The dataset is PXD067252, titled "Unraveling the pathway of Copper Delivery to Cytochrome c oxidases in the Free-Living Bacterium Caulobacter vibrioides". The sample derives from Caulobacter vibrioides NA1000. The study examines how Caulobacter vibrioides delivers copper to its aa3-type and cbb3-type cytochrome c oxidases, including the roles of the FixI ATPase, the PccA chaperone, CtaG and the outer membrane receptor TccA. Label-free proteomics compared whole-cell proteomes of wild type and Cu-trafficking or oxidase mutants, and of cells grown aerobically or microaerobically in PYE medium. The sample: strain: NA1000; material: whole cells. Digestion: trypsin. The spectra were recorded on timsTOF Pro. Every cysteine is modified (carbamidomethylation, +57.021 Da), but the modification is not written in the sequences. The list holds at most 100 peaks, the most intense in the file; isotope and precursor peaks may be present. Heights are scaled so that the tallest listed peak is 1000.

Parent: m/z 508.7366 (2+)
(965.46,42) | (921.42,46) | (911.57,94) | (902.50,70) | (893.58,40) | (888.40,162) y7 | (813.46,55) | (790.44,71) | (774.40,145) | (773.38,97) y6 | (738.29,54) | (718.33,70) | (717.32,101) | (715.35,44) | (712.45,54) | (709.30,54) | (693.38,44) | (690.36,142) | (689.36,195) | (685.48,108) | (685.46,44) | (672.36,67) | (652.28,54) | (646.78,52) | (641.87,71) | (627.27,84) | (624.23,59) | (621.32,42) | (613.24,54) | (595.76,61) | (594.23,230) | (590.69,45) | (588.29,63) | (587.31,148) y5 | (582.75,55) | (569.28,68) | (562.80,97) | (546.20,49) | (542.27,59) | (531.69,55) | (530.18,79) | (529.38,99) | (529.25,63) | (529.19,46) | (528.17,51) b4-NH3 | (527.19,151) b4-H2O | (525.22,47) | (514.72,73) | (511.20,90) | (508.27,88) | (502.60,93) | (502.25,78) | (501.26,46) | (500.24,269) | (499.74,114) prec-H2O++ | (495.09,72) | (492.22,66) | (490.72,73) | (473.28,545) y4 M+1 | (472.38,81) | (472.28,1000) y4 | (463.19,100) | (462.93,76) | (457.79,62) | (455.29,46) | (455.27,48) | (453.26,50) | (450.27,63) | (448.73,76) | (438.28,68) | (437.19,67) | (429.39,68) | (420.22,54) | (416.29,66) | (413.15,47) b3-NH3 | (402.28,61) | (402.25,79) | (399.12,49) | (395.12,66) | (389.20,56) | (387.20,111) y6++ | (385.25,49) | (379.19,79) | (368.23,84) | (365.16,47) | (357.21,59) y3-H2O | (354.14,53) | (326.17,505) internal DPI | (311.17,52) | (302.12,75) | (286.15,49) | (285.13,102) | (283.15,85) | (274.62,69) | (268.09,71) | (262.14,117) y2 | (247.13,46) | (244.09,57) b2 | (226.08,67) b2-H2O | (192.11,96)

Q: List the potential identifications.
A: {"QDWDPIDK": 0.99}

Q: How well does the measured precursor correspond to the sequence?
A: A theoretical m/z of 508.7378 puts the error at -2.4 ppm.

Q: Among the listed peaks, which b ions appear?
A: b2.